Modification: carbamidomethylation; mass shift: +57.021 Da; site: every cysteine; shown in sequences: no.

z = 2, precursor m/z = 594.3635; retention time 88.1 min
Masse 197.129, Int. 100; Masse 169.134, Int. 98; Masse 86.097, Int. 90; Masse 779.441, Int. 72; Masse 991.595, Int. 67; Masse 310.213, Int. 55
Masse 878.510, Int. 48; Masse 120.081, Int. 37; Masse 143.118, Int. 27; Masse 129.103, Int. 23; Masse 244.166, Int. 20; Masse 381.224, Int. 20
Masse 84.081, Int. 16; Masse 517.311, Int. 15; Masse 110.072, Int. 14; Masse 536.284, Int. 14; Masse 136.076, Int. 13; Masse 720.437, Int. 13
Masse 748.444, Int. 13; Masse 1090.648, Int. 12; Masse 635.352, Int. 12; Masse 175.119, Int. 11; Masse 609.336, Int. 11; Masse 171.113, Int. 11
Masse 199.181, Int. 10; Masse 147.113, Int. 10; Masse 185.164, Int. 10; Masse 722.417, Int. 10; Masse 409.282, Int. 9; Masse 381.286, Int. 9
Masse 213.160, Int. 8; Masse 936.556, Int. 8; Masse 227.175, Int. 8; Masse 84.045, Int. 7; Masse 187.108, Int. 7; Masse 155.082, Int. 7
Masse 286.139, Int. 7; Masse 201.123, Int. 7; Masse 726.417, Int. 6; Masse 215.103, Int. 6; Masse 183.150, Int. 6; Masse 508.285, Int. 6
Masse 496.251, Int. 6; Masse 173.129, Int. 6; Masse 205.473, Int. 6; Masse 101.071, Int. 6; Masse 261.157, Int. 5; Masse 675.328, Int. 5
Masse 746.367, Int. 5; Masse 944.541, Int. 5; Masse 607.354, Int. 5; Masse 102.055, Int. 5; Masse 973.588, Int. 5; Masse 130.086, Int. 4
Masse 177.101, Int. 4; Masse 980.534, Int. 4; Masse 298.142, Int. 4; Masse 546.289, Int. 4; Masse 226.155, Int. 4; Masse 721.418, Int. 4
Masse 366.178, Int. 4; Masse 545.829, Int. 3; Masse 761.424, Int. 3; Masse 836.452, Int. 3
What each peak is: 197.13 [b2]; 169.13 [a2]; 86.10 [immonium L/I]; 779.44 [y7]; 991.60 [y9]; 310.21 [b3]; 878.51 [y8]; 143.12 [GL-28 internal]; 129.10 [y1-18]; 244.17 [y2]; 381.22 [y3]; 84.08 [immonium K-17]; 110.07 [immonium H]; 609.34 [y5]; 171.11 [GL internal]; 199.18 [LL-28 internal]; 147.11 [y1]; 185.16 [VL-28 internal]; 722.42 [y6]; 409.28 [b4]; 381.29 [a4]; 213.16 [VL internal]; 227.18 [LL internal]; 496.25 [y4]; 973.59 [y9-18]; 130.09 [y1-17]; 226.16 [y2-18]; 366.18 [LDH internal]; 761.42 [y7-18]
Possible identities: {"PVLVGLLDHPK": 0.99}
Chemical formula: C56H94N14O14
Calculated mass: 1186.7074 Da
Error: +4.3 ppm
Share of listed intensity explained: 73%
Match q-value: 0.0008
Specificity: one end was not made by the enzyme
Order not shown by the fragments: P1-V2

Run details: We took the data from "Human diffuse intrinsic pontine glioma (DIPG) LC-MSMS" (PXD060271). Sample: Homo sapiens. Sample conditions: material: cells; extract: anti-Flag immunoprecipitation. The protease here was trypsin. MS instrument: Q Exactive HF | fragmentation: HCD.